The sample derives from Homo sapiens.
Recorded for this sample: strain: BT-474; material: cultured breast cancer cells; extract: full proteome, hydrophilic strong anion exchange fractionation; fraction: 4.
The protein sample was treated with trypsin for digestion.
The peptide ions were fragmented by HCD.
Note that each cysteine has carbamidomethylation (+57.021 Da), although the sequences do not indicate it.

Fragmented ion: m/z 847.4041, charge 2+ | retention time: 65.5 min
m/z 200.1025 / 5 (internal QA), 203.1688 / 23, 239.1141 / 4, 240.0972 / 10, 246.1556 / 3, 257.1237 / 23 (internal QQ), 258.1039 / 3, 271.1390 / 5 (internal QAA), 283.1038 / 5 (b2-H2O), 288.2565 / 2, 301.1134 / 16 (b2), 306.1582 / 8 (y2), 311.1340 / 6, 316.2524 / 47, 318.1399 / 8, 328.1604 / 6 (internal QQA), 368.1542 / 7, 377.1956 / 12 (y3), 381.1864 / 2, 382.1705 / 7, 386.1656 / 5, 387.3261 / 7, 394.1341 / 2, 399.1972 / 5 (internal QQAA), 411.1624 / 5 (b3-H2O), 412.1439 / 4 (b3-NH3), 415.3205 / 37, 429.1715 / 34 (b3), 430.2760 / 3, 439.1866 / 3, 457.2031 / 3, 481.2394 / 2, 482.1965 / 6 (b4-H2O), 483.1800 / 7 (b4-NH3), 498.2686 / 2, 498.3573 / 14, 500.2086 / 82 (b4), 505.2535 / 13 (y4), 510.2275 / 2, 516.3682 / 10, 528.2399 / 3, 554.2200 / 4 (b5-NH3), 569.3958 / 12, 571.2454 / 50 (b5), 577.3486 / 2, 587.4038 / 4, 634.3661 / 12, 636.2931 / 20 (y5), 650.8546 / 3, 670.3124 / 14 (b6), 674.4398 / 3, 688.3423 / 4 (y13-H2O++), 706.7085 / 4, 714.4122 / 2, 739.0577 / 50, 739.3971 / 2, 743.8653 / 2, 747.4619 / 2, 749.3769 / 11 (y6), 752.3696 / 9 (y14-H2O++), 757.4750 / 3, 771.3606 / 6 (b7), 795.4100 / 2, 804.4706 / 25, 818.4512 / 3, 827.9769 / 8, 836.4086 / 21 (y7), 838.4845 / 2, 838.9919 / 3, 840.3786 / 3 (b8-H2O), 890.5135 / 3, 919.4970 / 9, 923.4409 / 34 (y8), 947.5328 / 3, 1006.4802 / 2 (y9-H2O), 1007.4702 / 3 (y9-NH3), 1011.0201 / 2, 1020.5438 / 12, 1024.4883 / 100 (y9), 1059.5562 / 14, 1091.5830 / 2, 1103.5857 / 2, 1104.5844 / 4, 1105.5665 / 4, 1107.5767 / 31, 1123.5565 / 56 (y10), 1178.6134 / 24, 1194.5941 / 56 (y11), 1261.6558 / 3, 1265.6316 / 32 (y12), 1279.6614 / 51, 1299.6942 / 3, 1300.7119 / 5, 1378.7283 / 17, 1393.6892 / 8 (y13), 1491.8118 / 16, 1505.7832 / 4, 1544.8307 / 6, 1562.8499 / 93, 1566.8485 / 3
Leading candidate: (+43.01)-EQQAAVTSSIMQAMR
Confidence: 99%
Modifications: carbamylation on the N-terminus; Monoisotopic mass: 1692.7923 Da; Precursor error: +0.8 ppm; Explained intensity: 50%; Species: Homo sapiens; Residues the ladder does not order: E1-Q2, M14-R15